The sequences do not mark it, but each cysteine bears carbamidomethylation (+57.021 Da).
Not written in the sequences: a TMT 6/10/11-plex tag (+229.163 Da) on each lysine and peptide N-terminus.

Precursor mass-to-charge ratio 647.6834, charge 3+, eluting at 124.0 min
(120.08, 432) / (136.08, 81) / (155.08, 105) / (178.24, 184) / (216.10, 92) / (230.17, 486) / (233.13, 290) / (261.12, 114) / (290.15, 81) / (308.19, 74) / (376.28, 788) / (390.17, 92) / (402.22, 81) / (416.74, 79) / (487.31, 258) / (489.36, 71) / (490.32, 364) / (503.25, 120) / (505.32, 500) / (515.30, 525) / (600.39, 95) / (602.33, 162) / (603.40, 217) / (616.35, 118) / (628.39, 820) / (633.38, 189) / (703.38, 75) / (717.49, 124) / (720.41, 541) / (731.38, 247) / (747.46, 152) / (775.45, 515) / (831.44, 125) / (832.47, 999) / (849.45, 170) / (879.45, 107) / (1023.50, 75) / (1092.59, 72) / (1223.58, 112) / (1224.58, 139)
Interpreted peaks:
- 376.28: y1 +K
- 505.32: y2 +E
- 633.38: y3 +Q
- 720.41: y4 +S
- 849.45: y5 +E
- 402.22: b2 +DG
- 515.30: b3 +L
- 628.39: b4 +L
- 775.45: b5 +F
- 832.47: b6 +G
- 1092.59: b8 +PY
- 616.35: y3-NH3
- 308.19: y3-H2O 2+
- 703.38: y4-NH3
- 831.44: y5-H2O
- 487.31: a3
- 600.39: a4
- 747.46: a5
- 155.08: int(GP)
- 216.10: int(SQ)
- 233.13: int(PY-CO)
- 261.12: int(PY)
- 390.17: int(PYE)
- 120.08: imm. F
- 136.08: imm. Y
- 230.17: intact tag
Best hit: DGLLFGPYESQEK - 0.99
PTMs: only the fixed ones
Elemental formula: C83[13C]8H139N17[15N]2O27
Intensity explained: 79%
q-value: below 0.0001
Species: Felis catus

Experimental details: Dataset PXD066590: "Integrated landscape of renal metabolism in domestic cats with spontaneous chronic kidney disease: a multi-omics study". The sample originates from Felis catus. Experimental condition: material: kidney cortex. Digestion enzyme: trypsin. What were the spectra measured on? Orbitrap Fusion Lumos.